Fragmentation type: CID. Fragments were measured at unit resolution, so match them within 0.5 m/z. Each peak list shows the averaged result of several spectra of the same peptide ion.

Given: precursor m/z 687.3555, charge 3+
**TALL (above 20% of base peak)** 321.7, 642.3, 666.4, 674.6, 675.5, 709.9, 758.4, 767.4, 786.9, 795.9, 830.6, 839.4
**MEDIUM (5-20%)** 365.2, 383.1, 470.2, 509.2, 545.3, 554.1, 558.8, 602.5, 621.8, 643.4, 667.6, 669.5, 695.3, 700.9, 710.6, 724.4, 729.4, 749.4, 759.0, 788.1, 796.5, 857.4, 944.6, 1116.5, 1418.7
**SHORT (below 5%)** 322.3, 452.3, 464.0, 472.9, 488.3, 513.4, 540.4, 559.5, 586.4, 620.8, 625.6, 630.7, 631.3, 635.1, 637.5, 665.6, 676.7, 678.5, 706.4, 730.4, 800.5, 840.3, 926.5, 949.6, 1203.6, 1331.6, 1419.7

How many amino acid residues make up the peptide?
22 amino acid residues.

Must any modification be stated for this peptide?
Yes, cyclisation to pyroglutamate on Q1.

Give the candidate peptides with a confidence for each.
Q(-17.03)ASISGPAPPKVSGASPGGQQR
ID confidence: secure

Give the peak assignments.
321.7 is y6^2; 365.2 is b4-18 or y7^2; 383.1 is b4; 470.2 is b5; 488.3 is y4; 509.2 is b6-18 or b11^2; 545.3 is y5; 558.8 is b12^2; 586.4 is y12^2; 602.5 is b13^2; 621.8 is b14-18^2; 642.3 is y6; 643.4 is y6 isotope; 666.4 is b15^2; 674.6 is y14-18^2; 695.3 is b8; 700.9 is b16-18^2; 709.9 is b16^2; 729.4 is y7; 730.4 is y7 isotope; 749.4 is b17-18^2; 758.4 is b17^2 or y16-18^2; 767.4 is y16^2; 786.9 is b18^2; 795.9 is y17^2; 800.5 is y8; 830.6 is y18-18^2; 839.4 is y18^2 or y9-18; 857.4 is y9; 926.5 is y10-18; 1116.5 is b12; 1203.6 is b13; 1331.6 is b15; 1418.7 is b16

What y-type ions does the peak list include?
y4, y5, y6, y7, y8, y9, y12, y16 and y17.

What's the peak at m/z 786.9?
The annotation at m/z 786.9 is b18^2, which stands for the first 18 residues (QASISGPAPPKVSGASPG), charge 2+.

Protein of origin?
Synapsin-1 (Syn1, P09951), residues 564 to 585.